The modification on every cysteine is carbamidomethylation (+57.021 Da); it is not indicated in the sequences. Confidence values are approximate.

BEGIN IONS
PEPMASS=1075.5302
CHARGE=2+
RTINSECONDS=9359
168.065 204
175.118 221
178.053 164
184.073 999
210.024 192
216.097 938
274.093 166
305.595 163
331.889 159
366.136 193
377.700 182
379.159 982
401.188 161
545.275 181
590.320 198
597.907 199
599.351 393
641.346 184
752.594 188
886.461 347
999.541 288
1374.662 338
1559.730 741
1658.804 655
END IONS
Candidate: TNYIVNAMEDIATDITLN(-17.03)R [0.70]
Matched peaks: 175.12 y1 | 216.10 b2 | 379.16 b3 | 599.35 y5 | 886.46 y8 | 999.54 y9 | 1374.66 y12 | 1559.73 y14 | 1658.80 y15

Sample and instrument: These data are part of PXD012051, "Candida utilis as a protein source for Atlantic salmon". Material from Salmo salar was analysed. The sample: material: blood plasma. Protease for the digest: trypsin. Spectra from Q Exactive.